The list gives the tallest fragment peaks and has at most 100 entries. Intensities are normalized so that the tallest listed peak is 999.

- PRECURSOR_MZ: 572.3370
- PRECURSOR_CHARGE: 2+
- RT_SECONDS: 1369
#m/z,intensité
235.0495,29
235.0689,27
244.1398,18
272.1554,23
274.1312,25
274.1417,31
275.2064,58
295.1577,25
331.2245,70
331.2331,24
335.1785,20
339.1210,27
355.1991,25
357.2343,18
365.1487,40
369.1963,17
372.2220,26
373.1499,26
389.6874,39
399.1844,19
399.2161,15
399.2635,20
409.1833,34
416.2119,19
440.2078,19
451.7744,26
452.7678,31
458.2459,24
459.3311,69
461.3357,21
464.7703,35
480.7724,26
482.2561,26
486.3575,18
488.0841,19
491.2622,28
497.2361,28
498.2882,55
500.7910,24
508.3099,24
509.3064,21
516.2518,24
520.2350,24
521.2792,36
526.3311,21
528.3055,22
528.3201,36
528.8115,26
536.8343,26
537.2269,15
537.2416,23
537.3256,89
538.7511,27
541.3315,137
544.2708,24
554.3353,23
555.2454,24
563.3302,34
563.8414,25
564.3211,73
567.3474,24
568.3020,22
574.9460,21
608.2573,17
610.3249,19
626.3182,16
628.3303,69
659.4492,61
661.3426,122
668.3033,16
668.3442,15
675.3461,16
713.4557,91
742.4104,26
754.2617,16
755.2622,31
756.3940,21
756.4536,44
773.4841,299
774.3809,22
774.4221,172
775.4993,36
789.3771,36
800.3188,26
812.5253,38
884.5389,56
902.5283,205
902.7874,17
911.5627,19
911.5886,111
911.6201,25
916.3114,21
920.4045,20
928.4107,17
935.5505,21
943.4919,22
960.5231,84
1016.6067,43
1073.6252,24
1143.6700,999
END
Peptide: AGLENSIALKK
Chance of being right: 50%
Not ruled out: AGIENSIALKK (50%)
Precursor neutral mass: 1142.659 Da
Peak labels (top candidate):
- 275.2064: y2
- 451.7744: y8^2
- 459.3311: y4
- 508.3099: y9^2
- 528.3055: y10-NH3^2
- 528.8115: y10-NH3^2 13C
- 555.2454: b6-NH3
- 563.3302: prec-H2O^2
- 659.4492: y6
- 756.3940: b8
- 756.4536: y7-NH3
- 773.4841: y7
- 902.5283: y8
- 1143.6700: prec

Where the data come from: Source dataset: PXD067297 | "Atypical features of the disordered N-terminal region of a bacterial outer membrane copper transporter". The origin of the sample is Caulobacter vibrioides NA1000. Sample conditions: strain: NA1000; medium: PYE. The proteins underwent trypsin digestion. The mass spectrometer was timsTOF Pro.